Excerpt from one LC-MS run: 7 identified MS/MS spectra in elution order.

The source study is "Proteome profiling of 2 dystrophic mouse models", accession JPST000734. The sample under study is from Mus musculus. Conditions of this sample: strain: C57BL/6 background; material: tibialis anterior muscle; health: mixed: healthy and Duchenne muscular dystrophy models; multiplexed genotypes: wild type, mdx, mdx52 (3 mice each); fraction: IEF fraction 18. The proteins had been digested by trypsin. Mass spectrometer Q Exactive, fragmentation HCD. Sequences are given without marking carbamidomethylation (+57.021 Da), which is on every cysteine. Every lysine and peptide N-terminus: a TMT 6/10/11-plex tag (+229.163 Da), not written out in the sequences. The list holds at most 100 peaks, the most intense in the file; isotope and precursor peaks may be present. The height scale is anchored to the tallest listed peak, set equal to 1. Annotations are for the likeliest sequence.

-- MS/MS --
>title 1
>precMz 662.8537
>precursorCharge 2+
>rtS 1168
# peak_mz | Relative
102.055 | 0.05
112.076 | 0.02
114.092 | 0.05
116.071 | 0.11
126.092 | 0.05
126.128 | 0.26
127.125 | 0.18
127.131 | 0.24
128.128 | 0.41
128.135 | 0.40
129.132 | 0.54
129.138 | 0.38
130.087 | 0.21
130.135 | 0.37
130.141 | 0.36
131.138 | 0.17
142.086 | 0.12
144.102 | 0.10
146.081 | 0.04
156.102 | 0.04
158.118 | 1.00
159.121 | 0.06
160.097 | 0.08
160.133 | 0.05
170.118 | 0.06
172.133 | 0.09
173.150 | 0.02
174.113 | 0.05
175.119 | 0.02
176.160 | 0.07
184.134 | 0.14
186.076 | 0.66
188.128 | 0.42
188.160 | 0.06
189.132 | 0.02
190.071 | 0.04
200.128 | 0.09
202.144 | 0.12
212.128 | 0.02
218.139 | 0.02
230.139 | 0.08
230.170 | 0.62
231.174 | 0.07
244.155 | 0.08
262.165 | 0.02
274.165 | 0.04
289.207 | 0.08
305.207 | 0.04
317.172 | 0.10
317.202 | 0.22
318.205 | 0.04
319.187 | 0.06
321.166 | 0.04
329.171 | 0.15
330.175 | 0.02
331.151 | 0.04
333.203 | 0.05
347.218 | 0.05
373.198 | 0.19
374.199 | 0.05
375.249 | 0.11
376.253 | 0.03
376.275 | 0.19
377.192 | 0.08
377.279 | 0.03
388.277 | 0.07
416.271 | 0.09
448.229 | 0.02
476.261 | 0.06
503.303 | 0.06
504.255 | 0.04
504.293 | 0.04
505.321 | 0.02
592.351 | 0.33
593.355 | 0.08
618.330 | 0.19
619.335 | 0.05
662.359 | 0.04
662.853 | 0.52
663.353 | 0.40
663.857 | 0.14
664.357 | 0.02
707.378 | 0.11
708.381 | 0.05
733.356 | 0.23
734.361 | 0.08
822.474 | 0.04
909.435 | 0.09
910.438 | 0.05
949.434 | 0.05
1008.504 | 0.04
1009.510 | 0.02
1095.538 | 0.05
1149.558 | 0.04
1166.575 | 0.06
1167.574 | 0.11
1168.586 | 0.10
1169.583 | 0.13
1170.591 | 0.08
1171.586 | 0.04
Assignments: 376.275 [y1 +K] | 505.321 [y2 +E] | 592.351 [y3 +S] | 707.378 [y4 +D] | 909.435 [y6 +SD] | 1008.504 [y7 +V] | 317.202 [b1 +S] | 416.271 [b2 +V] | 503.303 [b3 +S] | 618.330 [b4 +D] | 733.356 [b5 +D] | 949.434 [b7 +SE] | 289.207 [a1] | 388.277 [a2] | 662.853 [precursor++] | 102.055 [E immonium] | 230.170 [tag ion] | 126.128 [reporter ion] | 127.125 [reporter ion] | 127.131 [reporter ion] | 128.128 [reporter ion] | 128.135 [reporter ion] | 129.132 [reporter ion] | 129.138 [reporter ion] | 130.135 [reporter ion] | 130.141 [reporter ion] | 131.138 [reporter ion] | 231.174 [tag ion isotope] | 318.205 [b1 isotope] | 377.279 [y1 isotope] | 593.355 [y3 isotope] | 619.335 [b4 isotope] | 663.353 [precursor++ isotope] | 663.857 [precursor++ 2nd isotope] | 664.357 [precursor++ 3rd isotope] | 708.381 [y4 isotope] | 734.361 [b5 isotope] | 910.438 [y6 isotope] | 1009.510 [y7 isotope]
Proposed sequence: SVSDDSEK (firm, 99%)

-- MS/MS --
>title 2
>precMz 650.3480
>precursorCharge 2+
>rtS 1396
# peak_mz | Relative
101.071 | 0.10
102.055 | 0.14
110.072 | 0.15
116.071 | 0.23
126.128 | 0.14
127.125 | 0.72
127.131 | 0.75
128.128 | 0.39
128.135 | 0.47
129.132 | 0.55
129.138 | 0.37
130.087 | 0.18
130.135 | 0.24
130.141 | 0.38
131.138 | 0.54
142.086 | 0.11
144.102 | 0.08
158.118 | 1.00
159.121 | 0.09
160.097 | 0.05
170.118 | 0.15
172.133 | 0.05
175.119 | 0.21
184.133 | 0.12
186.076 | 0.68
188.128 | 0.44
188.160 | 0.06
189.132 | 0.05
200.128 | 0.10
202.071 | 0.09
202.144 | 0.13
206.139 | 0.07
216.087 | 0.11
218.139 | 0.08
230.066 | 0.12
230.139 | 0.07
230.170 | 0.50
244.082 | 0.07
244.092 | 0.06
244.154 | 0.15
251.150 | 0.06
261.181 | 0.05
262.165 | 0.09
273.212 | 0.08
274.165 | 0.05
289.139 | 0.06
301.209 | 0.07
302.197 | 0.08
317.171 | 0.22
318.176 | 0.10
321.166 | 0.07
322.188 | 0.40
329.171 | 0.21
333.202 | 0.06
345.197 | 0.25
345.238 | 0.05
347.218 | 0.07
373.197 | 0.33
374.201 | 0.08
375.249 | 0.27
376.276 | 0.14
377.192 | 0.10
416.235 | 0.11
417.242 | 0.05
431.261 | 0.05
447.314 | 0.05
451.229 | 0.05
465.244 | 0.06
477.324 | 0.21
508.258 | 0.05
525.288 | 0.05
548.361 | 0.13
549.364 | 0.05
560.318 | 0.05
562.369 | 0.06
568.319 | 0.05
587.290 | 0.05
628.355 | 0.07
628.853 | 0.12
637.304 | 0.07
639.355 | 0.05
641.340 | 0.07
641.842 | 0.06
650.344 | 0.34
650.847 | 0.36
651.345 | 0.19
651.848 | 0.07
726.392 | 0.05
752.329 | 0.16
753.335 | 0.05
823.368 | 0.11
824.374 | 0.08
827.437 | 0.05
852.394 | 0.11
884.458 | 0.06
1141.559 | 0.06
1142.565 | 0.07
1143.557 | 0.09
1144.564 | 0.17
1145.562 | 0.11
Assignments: 376.276 [y1 +K] | 477.324 [y2 +T] | 884.458 [y5 +YED] | 345.197 [b1 +D] | 416.235 [b2 +A] | 823.368 [b5 +YED] | 641.340 [precursor-H2O++] | 650.344 [precursor++] | 102.055 [E immonium] | 230.170 [tag ion] | 126.128 [reporter ion] | 127.125 [reporter ion] | 127.131 [reporter ion] | 128.128 [reporter ion] | 128.135 [reporter ion] | 129.132 [reporter ion] | 129.138 [reporter ion] | 130.135 [reporter ion] | 130.141 [reporter ion] | 131.138 [reporter ion] | 417.242 [b2 isotope] | 641.842 [precursor-H2O++ isotope] | 650.847 [precursor++ isotope] | 651.345 [precursor++ 2nd isotope] | 651.848 [precursor++ 3rd isotope] | 824.374 [b5 isotope]
Proposed sequence: DAYEDTK (good, 90%)

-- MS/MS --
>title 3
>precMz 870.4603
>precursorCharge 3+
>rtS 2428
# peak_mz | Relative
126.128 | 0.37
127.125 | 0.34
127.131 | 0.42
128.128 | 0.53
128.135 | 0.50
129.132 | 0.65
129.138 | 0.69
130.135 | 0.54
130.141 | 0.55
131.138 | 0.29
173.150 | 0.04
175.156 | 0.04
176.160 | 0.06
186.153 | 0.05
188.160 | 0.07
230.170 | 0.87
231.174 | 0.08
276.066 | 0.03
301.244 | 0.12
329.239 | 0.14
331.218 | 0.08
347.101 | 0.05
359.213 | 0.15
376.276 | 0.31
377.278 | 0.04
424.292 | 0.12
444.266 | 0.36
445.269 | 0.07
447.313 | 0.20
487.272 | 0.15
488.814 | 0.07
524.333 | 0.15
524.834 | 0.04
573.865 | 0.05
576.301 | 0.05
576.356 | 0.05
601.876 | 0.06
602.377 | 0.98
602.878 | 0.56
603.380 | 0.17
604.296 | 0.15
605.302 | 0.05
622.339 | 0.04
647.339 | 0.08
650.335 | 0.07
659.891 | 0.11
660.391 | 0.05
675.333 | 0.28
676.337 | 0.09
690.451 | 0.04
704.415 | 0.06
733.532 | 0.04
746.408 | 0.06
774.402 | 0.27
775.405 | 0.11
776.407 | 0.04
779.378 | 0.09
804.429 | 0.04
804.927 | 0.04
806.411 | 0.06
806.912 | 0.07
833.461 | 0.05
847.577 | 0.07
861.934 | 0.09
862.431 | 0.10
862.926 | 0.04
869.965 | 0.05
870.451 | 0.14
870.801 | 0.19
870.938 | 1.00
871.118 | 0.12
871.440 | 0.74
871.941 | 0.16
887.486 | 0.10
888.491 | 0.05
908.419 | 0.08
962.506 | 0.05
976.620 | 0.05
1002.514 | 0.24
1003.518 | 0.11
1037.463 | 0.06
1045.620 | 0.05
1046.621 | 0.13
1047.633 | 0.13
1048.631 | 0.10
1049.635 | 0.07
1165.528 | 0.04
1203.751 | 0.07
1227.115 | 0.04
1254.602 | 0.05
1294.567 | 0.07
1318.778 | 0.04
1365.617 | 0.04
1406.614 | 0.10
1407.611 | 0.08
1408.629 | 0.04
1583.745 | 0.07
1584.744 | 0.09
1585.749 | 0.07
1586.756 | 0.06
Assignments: 376.276 [y1 +K] | 733.532 [y2 +K] | 847.577 [y3 +N] | 424.292 [y3++] | 976.620 [y4 +E] | 488.814 [y4++] | 524.333 [y5++ +A] | 573.865 [y6++ +V] | 1203.751 [y7 +G] | 602.377 [y7++] | 1318.778 [y8 +D] | 659.891 [y8++] | 804.429 [y10++ +CE] | 861.934 [y11++ +D] | 329.239 [b1 +V] | 444.266 [b2 +D] | 604.296 [b3 +C] | 675.333 [b4 +A] | 774.402 [b5 +V] | 887.486 [b6 +L] | 1002.514 [b7 +D] | 1406.614 [b10 +CED] | 301.244 [a1] | 576.301 [a3] | 647.339 [a4] | 746.408 [a5] | 870.451 [precursor+++] | 276.066 [internal DC] | 347.101 [internal DCA] | 230.170 [tag ion] | 126.128 [reporter ion] | 127.125 [reporter ion] | 127.131 [reporter ion] | 128.128 [reporter ion] | 128.135 [reporter ion] | 129.132 [reporter ion] | 129.138 [reporter ion] | 130.135 [reporter ion] | 130.141 [reporter ion] | 131.138 [reporter ion] | 231.174 [tag ion isotope] | 377.278 [y1 isotope] | 445.269 [b2 isotope] | 524.834 [y5++ isotope] | 602.878 [y7++ isotope] | 603.380 [y7++ 2nd isotope] | 605.302 [b3 isotope] | 660.391 [y8++ isotope] | 676.337 [b4 isotope] | 775.405 [b5 isotope] | 776.407 [b5 2nd isotope] | 804.927 [y10++ isotope] | 862.431 [y11++ isotope] | 862.926 [y11++ 2nd isotope] | 888.491 [b6 isotope] | 1003.518 [b7 isotope] | 1407.611 [b10 isotope]
Proposed sequence: VDCAVLDCEDGVAENKK (firm, 99%)
Likely co-fragmented peptide: EQYEEEQEAK, charge 2, m/z 870.94; its peaks: 447.313 [y2] | 487.272 [b2] | 576.356 [y3] | 650.335 [b3] | 704.415 [y4] | 779.378 [b4] | 833.461 [y5] | 908.419 [b5] | 962.506 [y6] | 1037.463 [b6] | 1165.528 [b7] | 1254.602 [y8] | 1294.567 [b8]

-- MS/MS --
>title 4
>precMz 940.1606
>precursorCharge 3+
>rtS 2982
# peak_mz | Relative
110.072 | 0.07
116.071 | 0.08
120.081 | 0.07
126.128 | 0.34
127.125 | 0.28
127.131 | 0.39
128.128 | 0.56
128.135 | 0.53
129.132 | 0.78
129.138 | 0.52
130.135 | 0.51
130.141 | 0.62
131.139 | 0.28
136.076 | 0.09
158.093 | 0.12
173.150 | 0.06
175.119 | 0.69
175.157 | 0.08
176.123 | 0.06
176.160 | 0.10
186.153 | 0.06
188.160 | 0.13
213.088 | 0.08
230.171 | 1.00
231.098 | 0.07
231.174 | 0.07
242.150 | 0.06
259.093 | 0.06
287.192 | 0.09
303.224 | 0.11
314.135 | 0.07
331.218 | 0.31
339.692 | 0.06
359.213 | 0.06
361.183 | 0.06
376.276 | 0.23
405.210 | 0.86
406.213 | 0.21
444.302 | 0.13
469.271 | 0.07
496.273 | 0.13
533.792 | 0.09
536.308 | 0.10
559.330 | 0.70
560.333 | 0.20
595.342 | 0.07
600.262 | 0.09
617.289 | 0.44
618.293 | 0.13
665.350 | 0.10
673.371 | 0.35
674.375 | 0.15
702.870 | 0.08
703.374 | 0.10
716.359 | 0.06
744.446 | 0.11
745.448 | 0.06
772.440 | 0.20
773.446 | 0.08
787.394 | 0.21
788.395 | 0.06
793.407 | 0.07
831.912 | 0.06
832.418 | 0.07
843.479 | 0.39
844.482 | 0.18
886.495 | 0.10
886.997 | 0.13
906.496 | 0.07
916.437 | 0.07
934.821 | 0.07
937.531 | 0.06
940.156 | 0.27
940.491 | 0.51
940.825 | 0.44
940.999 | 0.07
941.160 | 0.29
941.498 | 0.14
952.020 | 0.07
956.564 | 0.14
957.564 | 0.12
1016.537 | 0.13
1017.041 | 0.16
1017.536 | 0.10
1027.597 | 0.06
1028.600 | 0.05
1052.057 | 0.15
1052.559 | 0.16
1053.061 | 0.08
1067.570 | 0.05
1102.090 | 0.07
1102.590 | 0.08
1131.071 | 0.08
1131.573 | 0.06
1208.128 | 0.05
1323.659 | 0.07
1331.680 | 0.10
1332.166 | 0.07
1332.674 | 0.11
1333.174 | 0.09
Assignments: 175.119 [y1 +R] | 405.210 [y3 +TE] | 617.289 [y5 +PD] | 716.359 [y6 +V] | 787.394 [y7 +A] | 916.437 [y8 +E] | 702.870 [y10++ +KM] | 831.912 [y12++ +EE] | 331.218 [b1 +T] | 444.302 [b2 +L] | 559.330 [b3 +D] | 673.371 [b4 +N] | 772.440 [b5 +V] | 843.479 [b6 +A] | 956.564 [b7 +I] | 1027.597 [b8 +A] | 886.495 [b12++] | 952.020 [b13++ +M] | 1016.537 [b14++ +E] | 1052.057 [b15++ +A] | 158.093 [y1-NH3] | 600.262 [y5-NH3] | 303.224 [a1] | 744.446 [a5] | 940.156 [precursor+++] | 213.088 [internal PD] | 231.098 [internal TE] | 259.093 [internal EE] | 314.135 [internal PDT] | 230.171 [tag ion] | 126.128 [reporter ion] | 127.125 [reporter ion] | 127.131 [reporter ion] | 128.128 [reporter ion] | 128.135 [reporter ion] | 129.132 [reporter ion] | 129.138 [reporter ion] | 130.135 [reporter ion] | 130.141 [reporter ion] | 131.139 [reporter ion] | 176.123 [y1 isotope] | 231.174 [tag ion isotope] | 406.213 [y3 isotope] | 560.333 [b3 isotope] | 618.293 [y5 isotope] | 674.375 [b4 isotope] | 703.374 [y10++ isotope] | 745.448 [a5 isotope] | 773.446 [b5 isotope] | 788.395 [y7 isotope] | 832.418 [y12++ isotope] | 844.482 [b6 isotope] | 886.997 [b12++ isotope] | 940.491 [precursor+++ isotope] | 940.825 [precursor+++ 2nd isotope] | 941.160 [precursor+++ 3rd isotope] | 957.564 [b7 isotope] | 1017.041 [b14++ isotope] | 1017.536 [b14++ 2nd isotope] | 1028.600 [b8 isotope] | 1052.559 [b15++ isotope] | 1053.061 [b15++ 2nd isotope]
Proposed sequence: TLDNVAIAEEEKMEAVPDTER (firm, 99%)

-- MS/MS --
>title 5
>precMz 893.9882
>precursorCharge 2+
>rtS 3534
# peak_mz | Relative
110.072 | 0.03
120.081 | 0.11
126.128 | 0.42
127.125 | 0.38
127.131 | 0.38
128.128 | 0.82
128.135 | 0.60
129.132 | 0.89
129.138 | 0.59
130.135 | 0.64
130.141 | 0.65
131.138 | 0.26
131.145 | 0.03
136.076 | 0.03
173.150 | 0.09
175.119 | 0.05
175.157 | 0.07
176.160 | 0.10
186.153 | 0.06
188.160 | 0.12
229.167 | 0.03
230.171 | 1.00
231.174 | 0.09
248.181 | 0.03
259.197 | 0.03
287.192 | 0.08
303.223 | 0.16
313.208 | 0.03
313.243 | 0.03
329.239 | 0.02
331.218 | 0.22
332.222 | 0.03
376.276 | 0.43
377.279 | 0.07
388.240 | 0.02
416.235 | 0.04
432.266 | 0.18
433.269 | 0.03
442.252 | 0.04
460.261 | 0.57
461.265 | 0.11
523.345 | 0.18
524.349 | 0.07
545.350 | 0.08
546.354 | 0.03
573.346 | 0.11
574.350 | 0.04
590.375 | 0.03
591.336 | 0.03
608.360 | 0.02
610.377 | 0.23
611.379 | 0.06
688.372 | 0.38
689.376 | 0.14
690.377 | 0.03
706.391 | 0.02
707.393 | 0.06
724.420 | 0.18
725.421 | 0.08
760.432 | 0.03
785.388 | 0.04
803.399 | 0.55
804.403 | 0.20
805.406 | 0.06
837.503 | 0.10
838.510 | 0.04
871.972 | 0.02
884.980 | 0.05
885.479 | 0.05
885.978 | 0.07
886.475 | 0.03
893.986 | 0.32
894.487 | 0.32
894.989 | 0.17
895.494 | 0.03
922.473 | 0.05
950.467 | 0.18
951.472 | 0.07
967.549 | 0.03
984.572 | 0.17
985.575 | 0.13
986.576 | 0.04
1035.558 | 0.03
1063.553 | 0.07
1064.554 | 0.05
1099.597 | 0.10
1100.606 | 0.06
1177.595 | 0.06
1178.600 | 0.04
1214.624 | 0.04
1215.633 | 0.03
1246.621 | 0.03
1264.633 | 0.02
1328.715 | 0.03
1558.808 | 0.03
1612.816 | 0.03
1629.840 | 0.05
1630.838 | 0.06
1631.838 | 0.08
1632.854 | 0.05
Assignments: 376.276 [y1 +K] | 523.345 [y2 +F] | 610.377 [y3 +S] | 724.420 [y4 +N] | 837.503 [y5 +L] | 984.572 [y6 +F] | 1099.597 [y7 +D] | 1214.624 [y8 +D] | 331.218 [b1 +T] | 460.261 [b2 +E] | 573.346 [b3 +I] | 688.372 [b4 +D] | 803.399 [b5 +D] | 950.467 [b6 +F] | 1063.553 [b7 +L] | 1177.595 [b8 +N] | 1264.633 [b9 +S] | 707.393 [y4-NH3] | 967.549 [y6-NH3] | 442.252 [b2-H2O] | 785.388 [b5-H2O] | 1246.621 [b9-H2O] | 303.223 [a1] | 432.266 [a2] | 545.350 [a3] | 922.473 [a6] | 1035.558 [a7] | 884.980 [precursor-H2O++] | 893.986 [precursor++] | 120.081 [F immonium] | 230.171 [tag ion] | 126.128 [reporter ion] | 127.125 [reporter ion] | 127.131 [reporter ion] | 128.128 [reporter ion] | 128.135 [reporter ion] | 129.132 [reporter ion] | 129.138 [reporter ion] | 130.135 [reporter ion] | 130.141 [reporter ion] | 131.138 [reporter ion] | 131.145 [reporter ion] | 231.174 [tag ion isotope] | 332.222 [b1 isotope] | 377.279 [y1 isotope] | 433.269 [a2 isotope] | 461.265 [b2 isotope] | 524.349 [y2 isotope] | 546.354 [a3 isotope] | 574.350 [b3 isotope] | 611.379 [y3 isotope] | 689.376 [b4 isotope] | 690.377 [b4 2nd isotope] | 725.421 [y4 isotope] | 804.403 [b5 isotope] | 805.406 [b5 2nd isotope] | 838.510 [y5 isotope] | 885.479 [precursor-H2O++ isotope] | 885.978 [precursor-H2O++ 2nd isotope] | 886.475 [precursor-H2O++ 3rd isotope] | 894.487 [precursor++ isotope] | 894.989 [precursor++ 2nd isotope] | 895.494 [precursor++ 3rd isotope] | 951.472 [b6 isotope] | 985.575 [y6 isotope] | 986.576 [y6 2nd isotope] | 1064.554 [b7 isotope] | 1100.606 [y7 isotope] | 1178.600 [b8 isotope] | 1215.633 [y8 isotope]
Proposed sequence: TEIDDFLNSFK (firm, 99%)

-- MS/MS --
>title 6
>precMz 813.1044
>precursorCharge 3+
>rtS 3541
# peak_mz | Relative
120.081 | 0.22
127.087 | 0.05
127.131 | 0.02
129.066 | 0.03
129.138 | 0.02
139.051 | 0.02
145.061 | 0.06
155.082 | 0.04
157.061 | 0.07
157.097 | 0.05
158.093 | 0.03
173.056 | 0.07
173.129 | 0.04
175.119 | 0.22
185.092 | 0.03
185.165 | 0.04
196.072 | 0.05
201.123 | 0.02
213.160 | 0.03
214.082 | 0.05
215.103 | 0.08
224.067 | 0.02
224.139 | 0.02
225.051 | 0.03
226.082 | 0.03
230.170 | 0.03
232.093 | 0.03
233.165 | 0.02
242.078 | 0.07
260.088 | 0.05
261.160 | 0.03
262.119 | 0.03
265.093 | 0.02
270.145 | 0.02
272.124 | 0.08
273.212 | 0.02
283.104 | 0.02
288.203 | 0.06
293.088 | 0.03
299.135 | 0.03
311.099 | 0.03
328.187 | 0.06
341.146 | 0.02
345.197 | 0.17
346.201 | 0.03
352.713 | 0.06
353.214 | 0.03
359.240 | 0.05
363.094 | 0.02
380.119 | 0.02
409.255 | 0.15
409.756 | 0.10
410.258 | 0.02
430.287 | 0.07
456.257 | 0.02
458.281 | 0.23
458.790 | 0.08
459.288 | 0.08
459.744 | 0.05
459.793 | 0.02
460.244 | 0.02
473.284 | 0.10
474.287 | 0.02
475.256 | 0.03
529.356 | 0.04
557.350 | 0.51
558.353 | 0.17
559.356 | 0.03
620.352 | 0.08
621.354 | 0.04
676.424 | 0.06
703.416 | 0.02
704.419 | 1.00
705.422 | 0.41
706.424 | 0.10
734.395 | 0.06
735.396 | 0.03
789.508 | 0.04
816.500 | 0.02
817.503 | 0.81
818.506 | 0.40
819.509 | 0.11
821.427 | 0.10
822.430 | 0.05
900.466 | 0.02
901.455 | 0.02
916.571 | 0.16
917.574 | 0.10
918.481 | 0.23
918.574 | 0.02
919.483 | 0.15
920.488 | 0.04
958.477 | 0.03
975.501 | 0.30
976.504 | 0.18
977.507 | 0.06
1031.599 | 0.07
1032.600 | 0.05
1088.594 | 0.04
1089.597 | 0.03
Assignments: 175.119 [y1 +R] | 288.203 [y2 +I] | 359.240 [y3 +A] | 473.284 [y4 +N] | 620.352 [y5 +F] | 734.395 [y6 +N] | 821.427 [y7 +S] | 918.481 [y8 +P] | 459.744 [y8++] | 975.501 [y9 +G] | 1088.594 [y10 +L] | 345.197 [b1 +D] | 458.281 [b2 +I] | 557.350 [b3 +V] | 704.419 [b4 +F] | 817.503 [b5 +L] | 916.571 [b6 +V] | 1031.599 [b7 +D] | 158.093 [y1-NH3] | 456.257 [y4-NH3] | 900.466 [y8-H2O] | 901.455 [y8-NH3] | 958.477 [y9-NH3] | 430.287 [a2] | 529.356 [a3] | 676.424 [a4] | 789.508 [a5] | 127.087 [internal GP-CO] | 145.061 [internal GS] | 155.082 [internal GP] | 157.097 [internal PS-CO] | 173.056 [internal DG] | 173.129 [internal SL-CO] | 185.092 [internal PS] | 185.165 [internal IV-CO] | 201.123 [internal SL] | 213.160 [internal IV] | 214.082 [internal GSS-H2O] | 215.103 [internal VD] | 232.093 [internal GSS] | 233.165 [internal FL-CO] | 242.078 [internal DGS-H2O] | 260.088 [internal DGS] | 261.160 [internal FL] | 262.119 [internal NF] | 272.124 [internal VDG] | 299.135 [internal PSN] | 328.187 [internal LVD] | 475.256 [internal FLVD] | 120.081 [F immonium] | 230.170 [tag ion] | 127.131 [reporter ion] | 129.138 [reporter ion] | 346.201 [b1 isotope] | 459.288 [b2 isotope] | 460.244 [y8++ isotope] | 474.287 [y4 isotope] | 558.353 [b3 isotope] | 559.356 [b3 2nd isotope] | 621.354 [y5 isotope] | 705.422 [b4 isotope] | 706.424 [b4 2nd isotope] | 735.396 [y6 isotope] | 818.506 [b5 isotope] | 819.509 [b5 2nd isotope] | 822.430 [y7 isotope] | 917.574 [b6 isotope] | 918.574 [b6 2nd isotope] | 919.483 [y8 isotope] | 920.488 [y8 2nd isotope] | 976.504 [y9 isotope] | 977.507 [y9 2nd isotope] | 1032.600 [b7 isotope] | 1089.597 [y10 isotope]
Proposed sequence: DIVFLVDGSSSLGPSNFNAIR (firm, 99%)

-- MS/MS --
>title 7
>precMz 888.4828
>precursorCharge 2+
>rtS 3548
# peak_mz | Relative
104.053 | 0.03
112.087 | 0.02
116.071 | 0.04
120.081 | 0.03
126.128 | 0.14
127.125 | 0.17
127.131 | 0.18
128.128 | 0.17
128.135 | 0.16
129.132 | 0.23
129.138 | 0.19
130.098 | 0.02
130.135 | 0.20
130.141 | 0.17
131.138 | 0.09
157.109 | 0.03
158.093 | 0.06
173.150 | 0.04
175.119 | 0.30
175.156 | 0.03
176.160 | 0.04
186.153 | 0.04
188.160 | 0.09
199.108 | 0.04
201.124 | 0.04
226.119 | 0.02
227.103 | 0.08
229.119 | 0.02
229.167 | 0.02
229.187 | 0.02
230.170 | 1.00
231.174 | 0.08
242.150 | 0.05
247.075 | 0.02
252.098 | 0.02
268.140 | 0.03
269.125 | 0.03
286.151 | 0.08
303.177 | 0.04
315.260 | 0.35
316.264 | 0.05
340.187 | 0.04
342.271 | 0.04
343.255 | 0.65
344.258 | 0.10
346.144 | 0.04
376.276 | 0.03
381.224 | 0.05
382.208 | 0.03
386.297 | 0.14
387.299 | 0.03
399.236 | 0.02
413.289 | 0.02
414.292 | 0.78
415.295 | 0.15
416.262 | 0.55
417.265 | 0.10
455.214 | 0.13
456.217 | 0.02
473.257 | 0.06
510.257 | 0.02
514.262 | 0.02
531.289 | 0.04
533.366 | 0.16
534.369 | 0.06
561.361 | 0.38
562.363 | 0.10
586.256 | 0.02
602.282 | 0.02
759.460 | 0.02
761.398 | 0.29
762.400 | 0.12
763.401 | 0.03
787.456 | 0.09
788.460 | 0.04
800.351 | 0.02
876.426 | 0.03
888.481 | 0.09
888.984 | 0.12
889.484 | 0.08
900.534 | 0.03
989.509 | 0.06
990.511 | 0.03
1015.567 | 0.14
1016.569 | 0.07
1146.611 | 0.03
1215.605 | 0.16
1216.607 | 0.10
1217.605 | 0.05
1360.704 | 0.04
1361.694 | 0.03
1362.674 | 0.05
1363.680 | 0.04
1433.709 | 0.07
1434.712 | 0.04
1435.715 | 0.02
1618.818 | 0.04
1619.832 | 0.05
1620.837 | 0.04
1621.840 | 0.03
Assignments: 175.119 [y1 +R] | 303.177 [y2 +Q] | 416.262 [y3 +L] | 531.289 [y4 +D] | 761.398 [y6 +MV] | 876.426 [y7 +D] | 989.509 [y8 +L] | 1215.605 [y10 +PE] | 1362.674 [y11 +F] | 1433.709 [y12 +A] | 343.255 [b1 +L] | 414.292 [b2 +A] | 561.361 [b3 +F] | 787.456 [b5 +PE] | 900.534 [b6 +L] | 1015.567 [b7 +D] | 1146.611 [b8 +M] | 1360.704 [b10 +VD] | 157.109 [y1-H2O] | 158.093 [y1-NH3] | 286.151 [y2-NH3] | 399.236 [y3-NH3] | 514.262 [y4-NH3] | 315.260 [a1] | 386.297 [a2] | 533.366 [a3] | 759.460 [a5] | 888.481 [precursor++] | 199.108 [internal PE-CO] | 201.124 [internal LD-CO] | 227.103 [internal PE] | 229.119 [internal LD] | 242.150 [internal LQ] | 247.075 [internal DM] | 340.187 [internal PEL] | 346.144 [internal DMV] | 455.214 [internal PELD] | 586.256 [internal PELDM] | 104.053 [M immonium] | 112.087 [R-NH3 immonium] | 120.081 [F immonium] | 230.170 [tag ion] | 126.128 [reporter ion] | 127.125 [reporter ion] | 127.131 [reporter ion] | 128.128 [reporter ion] | 128.135 [reporter ion] | 129.132 [reporter ion] | 129.138 [reporter ion] | 130.135 [reporter ion] | 130.141 [reporter ion] | 131.138 [reporter ion] | 231.174 [tag ion isotope] | 316.264 [a1 isotope] | 344.258 [b1 isotope] | 387.299 [a2 isotope] | 415.295 [b2 isotope] | 417.265 [y3 isotope] | 456.217 [internal PELD isotope] | 534.369 [a3 isotope] | 562.363 [b3 isotope] | 762.400 [y6 isotope] | 763.401 [y6 2nd isotope] | 788.460 [b5 isotope] | 888.984 [precursor++ isotope] | 889.484 [precursor++ 2nd isotope] | 990.511 [y8 isotope] | 1016.569 [b7 isotope] | 1216.607 [y10 isotope] | 1217.605 [y10 2nd isotope] | 1363.680 [y11 isotope] | 1434.712 [y12 isotope] | 1435.715 [y12 2nd isotope]
Proposed sequence: LAFPELDMVDLQR (firm, 99%)